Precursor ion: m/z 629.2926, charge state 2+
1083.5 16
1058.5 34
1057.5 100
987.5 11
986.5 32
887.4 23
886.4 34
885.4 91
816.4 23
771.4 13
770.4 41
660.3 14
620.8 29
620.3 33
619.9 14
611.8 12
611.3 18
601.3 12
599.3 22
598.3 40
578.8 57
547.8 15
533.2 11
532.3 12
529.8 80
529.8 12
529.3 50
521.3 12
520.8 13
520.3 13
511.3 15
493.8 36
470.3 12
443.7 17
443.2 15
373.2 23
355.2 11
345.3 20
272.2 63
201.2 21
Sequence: TVATN[Deamidated]GDASGAHR (almost certain, 98%)
Modified residues: deamidation on N5 | Chemical formula: C49H80N18O21 | Monoisotopic mass: 1256.5745 Da | Explained intensity: 70% | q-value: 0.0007 | Order not fixed by the main ion series: G6-D7, A8-H12
Identified fragments:
1083.5 16 b12
1058.5 34 y11 M+1
1057.5 100 y11
987.5 11 y10 M+1
986.5 32 y10
887.4 23 ?
886.4 34 y9 M+1
885.4 91 y9
816.4 23 ?
771.4 13 y8 M+1
770.4 41 y8
660.3 14 b7
620.8 29 ?
620.3 33 precursor-H2O++
619.9 14 ?
611.8 12 ?
611.3 18 ?
601.3 12 ?
599.3 22 ?
598.3 40 y6
578.8 57 y12++
547.8 15 ?
533.2 11 ?
532.3 12 ?
529.8 80 ?
529.8 12 ?
529.3 50 y11++
521.3 12 ?
520.8 13 ?
520.3 13 y11-H2O++
511.3 15 ?
493.8 36 y10++
470.3 12 b5-H2O
443.7 17 ?
443.2 15 y9++
373.2 23 b4
355.2 11 b4-H2O
345.3 20 a4
272.2 63 b3
201.2 21 b2

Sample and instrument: Sampled organism(s): Saccharomyces cerevisiae. Sample conditions: strain: BY4741; material: isolated vacuoles; genotype: vps35 deletion; time: stationary phase. Proteins were digested with trypsin. Low-resolution MS/MS; allow 0.5 m/z on fragment masses.